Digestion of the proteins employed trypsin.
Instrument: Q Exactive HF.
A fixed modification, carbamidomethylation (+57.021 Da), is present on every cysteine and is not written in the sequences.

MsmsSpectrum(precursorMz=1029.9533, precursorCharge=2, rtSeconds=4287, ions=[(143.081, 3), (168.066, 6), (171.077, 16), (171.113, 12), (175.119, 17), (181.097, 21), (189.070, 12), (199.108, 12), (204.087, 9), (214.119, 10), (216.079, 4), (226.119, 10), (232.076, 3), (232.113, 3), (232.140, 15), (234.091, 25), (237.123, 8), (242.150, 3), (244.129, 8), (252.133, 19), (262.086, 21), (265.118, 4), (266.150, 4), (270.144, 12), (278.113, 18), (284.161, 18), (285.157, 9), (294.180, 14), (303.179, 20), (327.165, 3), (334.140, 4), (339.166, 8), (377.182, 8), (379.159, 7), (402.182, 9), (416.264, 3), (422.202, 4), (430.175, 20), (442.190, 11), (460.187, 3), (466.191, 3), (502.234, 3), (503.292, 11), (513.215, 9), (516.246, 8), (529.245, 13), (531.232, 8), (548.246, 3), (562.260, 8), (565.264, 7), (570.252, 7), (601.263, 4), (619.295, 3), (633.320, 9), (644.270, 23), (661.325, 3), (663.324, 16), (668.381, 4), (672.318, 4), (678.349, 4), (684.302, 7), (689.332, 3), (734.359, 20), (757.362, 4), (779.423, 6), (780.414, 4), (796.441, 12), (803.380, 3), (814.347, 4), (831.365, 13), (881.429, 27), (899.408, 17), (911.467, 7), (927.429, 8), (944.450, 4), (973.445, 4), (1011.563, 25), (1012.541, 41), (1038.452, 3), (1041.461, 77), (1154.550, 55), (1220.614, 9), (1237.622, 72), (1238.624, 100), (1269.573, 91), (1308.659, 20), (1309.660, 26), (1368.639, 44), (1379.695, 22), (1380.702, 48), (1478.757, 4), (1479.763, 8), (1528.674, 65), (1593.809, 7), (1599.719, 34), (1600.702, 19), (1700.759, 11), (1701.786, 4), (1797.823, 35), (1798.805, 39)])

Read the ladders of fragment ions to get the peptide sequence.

For precursor m/z 1029.9533 and charge 2+: neutral mass 2057.892 Da.

y series, read from the C-terminus, beginning at water plus a proton (19.018):
y1 175.119: +156.101 = R
y2 232.140: +57.021 = G
y3 303.179: +71.039 = A
y4 416.264: +113.085 = L/I
y5 503.292: +87.028 = S
y6 663.324: +160.032 = C(+57.02)
y7 734.359: +71.035 = A
y8 881.429: +147.070 = F
y9 1041.461: +160.032 = C(+57.02)
y10 1154.550: +113.089 = L/I
y11 1269.573: +115.023 = D
y12 1368.639: +99.066 = V
y13 1528.674: +160.035 = C(+57.02)
y14 1599.719: +71.045 = A
y15 1700.759: +101.040 = T
y16 1797.823: +97.064 = P
Delta (MH+ - last y): 261.08 = a gap, perhaps C(+57.02) + T, or M(+15.99) + N

b ladder, read from the N-terminal end, beginning with a proton (1.007):
b2 262.086: +261.079 = a gap, perhaps C(+57.02) + T, or M(+15.99) + N
b4 460.187: +198.101 = a gap, perhaps P + T

Result: [gap 261.079]PTACVDLCFACSLAGR, incomplete where a mass is shown. Read L as L or I.

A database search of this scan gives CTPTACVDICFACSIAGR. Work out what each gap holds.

Gap 261.079 -> C(cam)T (261.078)
Peptide mass: 2057.879 Da (calculated).

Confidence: probable, 90%
Marked peaks: 175.119 is y1 | 232.140 is y2 | 303.179 is y3 | 416.264 is y4 | 503.292 is y5 | 663.324 is y6 | 734.359 is y7 | 881.429 is y8 | 1041.461 is y9 | 1154.550 is y10 | 1269.573 is y11 | 1368.639 is y12 | 1528.674 is y13 | 1599.719 is y14 | 1700.759 is y15 | 1797.823 is y16 | 899.408 is y16++ | 262.086 is b2 | 460.187 is b4 | 513.215 is b5-H2O | 234.091 is a2 | 242.150 is int IAG | 252.133 is int PTA-H2O | 270.144 is int PTA | 430.175 is int PTAC | 529.245 is int PTACV | 644.270 is int PTACVD